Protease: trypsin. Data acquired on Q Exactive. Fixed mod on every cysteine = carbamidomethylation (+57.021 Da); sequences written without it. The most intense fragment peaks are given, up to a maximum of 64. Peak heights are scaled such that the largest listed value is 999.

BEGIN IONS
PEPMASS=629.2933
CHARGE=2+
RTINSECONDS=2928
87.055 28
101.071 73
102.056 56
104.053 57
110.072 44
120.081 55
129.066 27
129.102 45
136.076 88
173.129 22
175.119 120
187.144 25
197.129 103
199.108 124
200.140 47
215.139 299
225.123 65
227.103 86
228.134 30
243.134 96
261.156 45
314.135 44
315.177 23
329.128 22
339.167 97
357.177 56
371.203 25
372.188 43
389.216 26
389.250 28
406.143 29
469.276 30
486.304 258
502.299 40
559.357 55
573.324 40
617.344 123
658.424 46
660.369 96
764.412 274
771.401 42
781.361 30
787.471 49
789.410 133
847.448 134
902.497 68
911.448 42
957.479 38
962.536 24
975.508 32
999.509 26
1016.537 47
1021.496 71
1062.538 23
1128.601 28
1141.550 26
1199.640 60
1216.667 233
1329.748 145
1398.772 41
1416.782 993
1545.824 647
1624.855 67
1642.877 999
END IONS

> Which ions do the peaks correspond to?
175.119 = y1; 389.250 = y3; 486.304 = y4; 617.344 = y5; 764.412 = y6; 911.448 = y7; 469.276 = y4-NH3; 847.448 = y7-CH4SO; 975.508 = y8-CH4SO; 1021.496 = y8-H2O; 1062.538 = y9-CH4SO; 329.128 = b3-H2O; 101.071 = imm. Q; 104.053 = imm. M; 120.081 = imm. F

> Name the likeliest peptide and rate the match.
- MSQM[Oxidation]FMPTLR, very high, 99%
Probably mixed in: LEPESIASRDEVGILTR (3+), giving 243.134 = b2; 559.357 = y5; 658.424 = y6; 787.471 = y7; 902.497 = y8; 1216.667 = y11; 1329.748 = y12; 1416.782 = y13; 1545.824 = y14; 1642.877 = y15